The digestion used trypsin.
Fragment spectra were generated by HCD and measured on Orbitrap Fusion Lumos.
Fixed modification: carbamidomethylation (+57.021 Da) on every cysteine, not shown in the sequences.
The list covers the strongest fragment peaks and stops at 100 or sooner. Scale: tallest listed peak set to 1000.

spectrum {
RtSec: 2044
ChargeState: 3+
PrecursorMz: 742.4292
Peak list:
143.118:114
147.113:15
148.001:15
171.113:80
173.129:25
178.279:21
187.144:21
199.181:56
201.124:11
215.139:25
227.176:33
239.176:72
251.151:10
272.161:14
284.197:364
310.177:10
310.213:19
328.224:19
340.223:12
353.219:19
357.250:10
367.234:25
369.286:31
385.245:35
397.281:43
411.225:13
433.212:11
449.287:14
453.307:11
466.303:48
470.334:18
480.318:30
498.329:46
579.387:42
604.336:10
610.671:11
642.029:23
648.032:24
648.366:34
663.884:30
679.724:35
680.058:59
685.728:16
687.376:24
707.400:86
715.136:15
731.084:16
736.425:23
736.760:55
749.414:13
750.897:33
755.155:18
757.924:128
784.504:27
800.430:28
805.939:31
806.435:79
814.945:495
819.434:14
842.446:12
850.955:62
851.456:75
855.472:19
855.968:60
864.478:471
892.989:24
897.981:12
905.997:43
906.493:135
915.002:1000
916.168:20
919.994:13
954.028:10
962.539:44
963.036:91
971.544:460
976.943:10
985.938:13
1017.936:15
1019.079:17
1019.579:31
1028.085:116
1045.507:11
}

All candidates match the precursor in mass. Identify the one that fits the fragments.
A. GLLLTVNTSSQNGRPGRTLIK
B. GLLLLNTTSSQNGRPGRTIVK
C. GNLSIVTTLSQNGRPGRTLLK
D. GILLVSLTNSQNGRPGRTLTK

Pick A, GLLLTVNTSSQNGRPGRTLIK.

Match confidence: very strong, 99%
Fragment assignments: a2+ 143.12, y1+ 147.11, b2+ 171.11, int TV-CO 173.13, y3++ 187.14, int LL-CO 199.18, int TV 201.12, int LT 215.14, int LL 227.18, b3+ 284.20, int LLT-H2O 310.21, int LLT 328.22, a4+ 369.29, b4+ 397.28, a5+ 470.33, b5-H2O+ 480.32, b5+ 498.33, b6-H2O+ 579.39, y18+++ 648.03, y18+++ 13C 648.37, y12++ 663.88, y19+++ 685.73, y13++ 707.40, precursor-H2O+++ 736.43, precursor-NH3+++ 736.76, y14-NH3++ 749.41, y14++ 757.92, y7+ 784.50, y15-H2O++ 805.94, y15-NH3++ 806.44, y15++ 814.95, y16-H2O++ 855.47, y16-NH3++ 855.97, y16++ 864.48, y17-H2O++ 906.00, y17-NH3++ 906.49, y17++ 915.00, y18-H2O++ 962.54, y18-NH3++ 963.04, y18++ 971.54, y19-H2O++ 1019.08, y19-NH3++ 1019.58, y19++ 1028.09